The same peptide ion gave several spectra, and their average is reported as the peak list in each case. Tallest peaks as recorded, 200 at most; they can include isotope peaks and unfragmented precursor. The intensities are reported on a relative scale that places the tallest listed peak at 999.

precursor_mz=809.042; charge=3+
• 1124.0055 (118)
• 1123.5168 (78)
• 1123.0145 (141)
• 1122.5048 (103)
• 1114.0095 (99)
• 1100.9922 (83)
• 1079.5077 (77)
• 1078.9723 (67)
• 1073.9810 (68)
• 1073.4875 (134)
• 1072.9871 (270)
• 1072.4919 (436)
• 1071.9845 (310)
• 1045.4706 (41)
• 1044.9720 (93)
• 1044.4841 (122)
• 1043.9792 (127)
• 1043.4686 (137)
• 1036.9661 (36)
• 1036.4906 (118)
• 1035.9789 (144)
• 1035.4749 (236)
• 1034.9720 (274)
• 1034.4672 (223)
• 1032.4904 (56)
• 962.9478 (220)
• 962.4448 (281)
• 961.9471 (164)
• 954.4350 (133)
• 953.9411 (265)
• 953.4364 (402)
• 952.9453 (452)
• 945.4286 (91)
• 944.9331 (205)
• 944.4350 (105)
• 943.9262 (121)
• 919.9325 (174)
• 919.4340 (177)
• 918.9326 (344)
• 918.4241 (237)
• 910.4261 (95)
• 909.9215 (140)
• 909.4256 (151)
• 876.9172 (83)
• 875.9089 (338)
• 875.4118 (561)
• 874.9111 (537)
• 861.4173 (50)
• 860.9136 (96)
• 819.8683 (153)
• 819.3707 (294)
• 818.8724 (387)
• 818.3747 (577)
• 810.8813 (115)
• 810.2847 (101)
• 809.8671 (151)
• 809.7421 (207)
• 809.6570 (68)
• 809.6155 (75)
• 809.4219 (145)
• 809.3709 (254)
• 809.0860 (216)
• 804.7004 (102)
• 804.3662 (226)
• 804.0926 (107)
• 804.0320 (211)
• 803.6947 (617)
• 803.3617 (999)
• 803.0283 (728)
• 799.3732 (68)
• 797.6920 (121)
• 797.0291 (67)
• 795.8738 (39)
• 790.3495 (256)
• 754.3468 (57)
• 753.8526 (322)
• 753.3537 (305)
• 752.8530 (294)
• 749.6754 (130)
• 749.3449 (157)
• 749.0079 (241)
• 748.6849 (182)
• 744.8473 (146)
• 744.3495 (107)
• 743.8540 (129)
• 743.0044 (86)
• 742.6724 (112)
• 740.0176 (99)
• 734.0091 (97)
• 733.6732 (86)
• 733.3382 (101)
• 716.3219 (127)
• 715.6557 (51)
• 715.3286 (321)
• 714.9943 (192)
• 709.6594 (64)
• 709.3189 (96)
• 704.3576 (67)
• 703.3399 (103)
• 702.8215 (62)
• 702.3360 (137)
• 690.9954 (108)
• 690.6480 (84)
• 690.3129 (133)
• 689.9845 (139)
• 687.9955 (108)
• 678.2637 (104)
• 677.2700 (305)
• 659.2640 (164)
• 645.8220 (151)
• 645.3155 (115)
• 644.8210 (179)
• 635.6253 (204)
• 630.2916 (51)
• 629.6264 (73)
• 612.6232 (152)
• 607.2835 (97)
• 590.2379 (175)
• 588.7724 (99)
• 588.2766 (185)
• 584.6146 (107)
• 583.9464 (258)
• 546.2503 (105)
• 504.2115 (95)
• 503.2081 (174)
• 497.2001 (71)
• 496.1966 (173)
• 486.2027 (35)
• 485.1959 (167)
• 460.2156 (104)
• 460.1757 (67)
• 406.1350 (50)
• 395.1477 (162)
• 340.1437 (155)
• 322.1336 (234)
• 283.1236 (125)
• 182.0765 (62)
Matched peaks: y1 at 182.0765, y2 at 283.1236, y3-H2O at 322.1336, y3 at 340.1437, SSYG internal at 395.1477, b8(2+) at 460.2156, y4-H2O at 485.1959, y4-H2O M+1 at 486.2027, y4 at 503.2081, y4 M+1 at 504.2115, b10(2+) at 588.2766, b10(2+) M+1 at 588.7724, y5 at 590.2379, b11(2+) at 644.8210, b11(2+) M+1 at 645.3155, b11(2+) M+2 at 645.8220, y6-H2O at 659.2640, y6 at 677.2700, y6 M+1 at 678.2637, b12(2+) at 702.3360, b13-H2O(2+) at 743.8540, b13-H2O(2+) M+1 at 744.3495, b13-H2O(2+) M+2 at 744.8473, b13(2+) at 752.8530, b13(2+) M+1 at 753.3537, b13(2+) M+2 at 753.8526, b13(2+) M+3 at 754.3468, y7 at 790.3495, precursor-H2O(3+) at 803.0283, precursor-H2O(3+) M+1 at 803.3617, precursor-H2O(3+) M+2 at 803.6947, precursor-H2O(3+) M+3 at 804.0320, b14(2+) at 818.3747, b14(2+) M+1 at 818.8724, b14(2+) M+2 at 819.3707, b14(2+) M+3 at 819.8683, b15(2+) at 874.9111, b15(2+) M+1 at 875.4118, b15(2+) M+2 at 875.9089, b16-H2O(2+) at 909.4256, b16-H2O(2+) M+1 at 909.9215, b16-H2O(2+) M+2 at 910.4261, b16(2+) at 918.4241, b16(2+) M+1 at 918.9326, b16(2+) M+2 at 919.4340, b16(2+) M+3 at 919.9325, b17-H2O(2+) at 952.9453, b17-H2O(2+) M+1 at 953.4364, b17-H2O(2+) M+2 at 953.9411, b17-H2O(2+) M+3 at 954.4350, b17(2+) at 961.9471, b17(2+) M+1 at 962.4448, b17(2+) M+2 at 962.9478, b18-H2O(2+) at 1034.4672, b18-H2O(2+) M+1 at 1034.9720, b18-H2O(2+) M+2 at 1035.4749, b18-H2O(2+) M+3 at 1035.9789, b18(2+) at 1043.4686, b18(2+) M+1 at 1043.9792, b18(2+) M+2 at 1044.4841, b18(2+) M+3 at 1044.9720, b19(2+) at 1071.9845, b19(2+) M+1 at 1072.4919, b19(2+) M+2 at 1072.9871, b19(2+) M+3 at 1073.4875, y19-H2O(2+) at 1078.9723, b20-NH3(2+) at 1114.0095, b20(2+) at 1122.5048, b20(2+) M+1 at 1123.0145, b20(2+) M+2 at 1123.5168, b20(2+) M+3 at 1124.0055
First choice: HIFPHATDQQLDTMISSYGTY [0.99]
PTMs: none | Molecular formula: C108H157N27O35S | Calculated mass: 2424.1056 Da | Explained intensity: 68%

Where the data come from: The sample was taken from Zea mays. Fragmentation used: CID.